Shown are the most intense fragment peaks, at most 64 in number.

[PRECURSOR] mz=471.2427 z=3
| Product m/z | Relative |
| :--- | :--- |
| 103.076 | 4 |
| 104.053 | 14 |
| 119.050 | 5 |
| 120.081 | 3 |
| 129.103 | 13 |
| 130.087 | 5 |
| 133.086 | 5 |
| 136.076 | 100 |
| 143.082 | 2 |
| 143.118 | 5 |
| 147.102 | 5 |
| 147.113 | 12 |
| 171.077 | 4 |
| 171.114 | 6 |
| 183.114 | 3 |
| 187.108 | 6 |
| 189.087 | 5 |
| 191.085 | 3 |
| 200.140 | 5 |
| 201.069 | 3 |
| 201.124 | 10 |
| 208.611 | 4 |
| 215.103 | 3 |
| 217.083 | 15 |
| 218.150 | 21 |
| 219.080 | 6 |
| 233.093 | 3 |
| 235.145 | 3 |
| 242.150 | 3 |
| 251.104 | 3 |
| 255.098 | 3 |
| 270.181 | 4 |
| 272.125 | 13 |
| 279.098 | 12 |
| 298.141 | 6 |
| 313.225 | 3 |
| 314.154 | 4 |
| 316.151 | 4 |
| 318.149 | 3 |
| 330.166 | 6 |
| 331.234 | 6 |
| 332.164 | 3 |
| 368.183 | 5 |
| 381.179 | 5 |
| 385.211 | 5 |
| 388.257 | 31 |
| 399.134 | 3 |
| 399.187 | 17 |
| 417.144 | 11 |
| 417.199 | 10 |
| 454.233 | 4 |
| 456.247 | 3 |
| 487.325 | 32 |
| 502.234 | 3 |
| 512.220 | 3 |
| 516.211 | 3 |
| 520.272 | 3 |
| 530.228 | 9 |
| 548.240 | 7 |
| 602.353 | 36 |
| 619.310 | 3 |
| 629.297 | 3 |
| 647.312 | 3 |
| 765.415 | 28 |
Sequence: TDLSMVYDVGLAK (almost certain, 99%)
Chemical formula: C62H102N14O21S; Precursor mass error: -0.1 ppm; Explained intensity: 85%; Measured neutral mass: 1410.706 Da; Residues whose order the peaks leave open: T1-D2
Assignments: 147.113 = y1; 218.150 = y2; 331.234 = y3; 388.257 = y4; 487.325 = y5; 602.353 = y6; 765.415 = y7; 217.083 = b2; 330.166 = b3; 417.199 = b4; 548.240 = b5; 647.312 = b6; 129.103 = y1-H2O; 130.087 = y1-NH3; 200.140 = y2-H2O; 201.124 = y2-NH3; 313.225 = y3-H2O; 399.187 = b4-H2O; 530.228 = b5-H2O; 629.297 = b6-H2O; 189.087 = a2; 619.310 = a6; 143.118 = internal GL-CO; 171.114 = internal GL; 187.108 = internal DV-CO; 191.085 = internal SM-CO; 201.069 = internal SM-H2O; 215.103 = internal DV; 219.080 = internal SM; 242.150 = internal GLA; 251.104 = internal YD-CO; 270.181 = internal VGL; 272.125 = internal DVG; 279.098 = internal YD; 298.141 = internal DLS-H2O; 314.154 = internal LSM-H2O; 316.151 = internal DLS; 318.149 = internal SMV; 332.164 = internal LSM; 385.211 = internal DVGL; 104.053 = imm(M); 136.076 = imm(Y)

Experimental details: Sample conditions: organism: Arabidopsis thaliana; strain: Columbia; material: submerged culture medium; genotype: wild type; medium: B5 liquid medium with 1% sucrose; extract: Lys-C/trypsin digest. Cleavage enzyme: trypsin. Setup: Q Exactive, HCD.